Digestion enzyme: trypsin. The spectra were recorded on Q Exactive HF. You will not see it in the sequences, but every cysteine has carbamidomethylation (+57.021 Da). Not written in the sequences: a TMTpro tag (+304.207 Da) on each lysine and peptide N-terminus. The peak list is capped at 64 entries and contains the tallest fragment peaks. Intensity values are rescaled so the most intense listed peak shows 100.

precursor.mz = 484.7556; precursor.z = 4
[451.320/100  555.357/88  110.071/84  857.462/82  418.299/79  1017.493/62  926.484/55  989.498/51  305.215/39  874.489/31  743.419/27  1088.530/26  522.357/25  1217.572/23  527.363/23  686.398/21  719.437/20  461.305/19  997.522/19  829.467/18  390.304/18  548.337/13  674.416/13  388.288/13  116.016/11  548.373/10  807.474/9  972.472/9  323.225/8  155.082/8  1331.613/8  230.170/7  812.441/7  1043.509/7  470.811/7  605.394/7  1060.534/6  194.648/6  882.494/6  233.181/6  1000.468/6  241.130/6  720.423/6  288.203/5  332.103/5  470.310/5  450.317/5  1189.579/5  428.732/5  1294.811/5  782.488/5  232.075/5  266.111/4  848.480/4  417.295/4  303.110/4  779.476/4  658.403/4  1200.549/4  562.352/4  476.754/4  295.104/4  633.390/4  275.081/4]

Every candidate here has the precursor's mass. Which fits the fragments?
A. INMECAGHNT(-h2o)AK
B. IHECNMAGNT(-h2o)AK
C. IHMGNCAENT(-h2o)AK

Choice C (IHMGNCAENT(-h2o)AK).

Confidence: fairly confident, 90%
Fragment ions:
y1	451.320
b2	555.357
H immonium	110.071
b5	857.462
b1	418.299
b6	1017.493
a6	989.498
cleaved tag	305.215
b4	743.419
b7	1088.530
y2	522.357
b8	1217.572
a2	527.363
b3	686.398
y4	719.437
a5	829.467
a1	390.304
int(T(-h2o)A)	155.082
b9	1331.613
y3	605.394
a7	1060.534
b6-NH3	1000.468
int(GNC)	332.103
a8	1189.579
int(CA)	232.075
y5	848.480
int(MGN)	303.110
a3	658.403
b8-NH3	1200.549
int(NC)	275.081